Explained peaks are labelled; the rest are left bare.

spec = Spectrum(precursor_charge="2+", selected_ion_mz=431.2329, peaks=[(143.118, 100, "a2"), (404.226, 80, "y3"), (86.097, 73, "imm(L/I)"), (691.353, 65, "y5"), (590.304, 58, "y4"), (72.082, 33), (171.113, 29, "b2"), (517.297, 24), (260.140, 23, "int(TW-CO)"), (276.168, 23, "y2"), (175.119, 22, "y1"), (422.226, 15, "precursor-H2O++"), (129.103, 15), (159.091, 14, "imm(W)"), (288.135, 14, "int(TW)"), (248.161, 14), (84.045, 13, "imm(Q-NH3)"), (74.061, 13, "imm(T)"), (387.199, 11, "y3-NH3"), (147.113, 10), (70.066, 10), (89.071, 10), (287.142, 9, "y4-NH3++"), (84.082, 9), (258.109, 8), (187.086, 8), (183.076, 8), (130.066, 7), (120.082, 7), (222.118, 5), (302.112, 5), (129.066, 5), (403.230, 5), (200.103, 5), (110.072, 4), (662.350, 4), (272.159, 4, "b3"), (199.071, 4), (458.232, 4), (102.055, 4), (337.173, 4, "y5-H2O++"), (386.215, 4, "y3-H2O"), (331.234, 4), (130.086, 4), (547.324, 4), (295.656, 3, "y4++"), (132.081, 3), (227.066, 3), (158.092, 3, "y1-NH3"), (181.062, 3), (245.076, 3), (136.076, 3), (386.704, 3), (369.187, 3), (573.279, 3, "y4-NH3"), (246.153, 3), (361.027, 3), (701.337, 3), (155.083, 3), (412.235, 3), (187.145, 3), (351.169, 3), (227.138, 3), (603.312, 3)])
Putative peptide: GLTWQTR 0.99
Elemental formula: C38H60N12O11; Theoretical neutral mass: 860.4505 Da; Matched intensity: 69%; Bonds covered: 5 of 6; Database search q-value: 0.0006; Precursor neutral mass: 860.451 Da

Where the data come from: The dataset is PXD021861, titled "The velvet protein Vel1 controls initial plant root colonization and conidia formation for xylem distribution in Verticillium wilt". Sample origin: Verticillium dahliae JR2. The peptides come from proteins digested with trypsin. MS used: Q Exactive HF. Processing: isotope clusters collapsed and converted to charge 1; other peaks left as measured.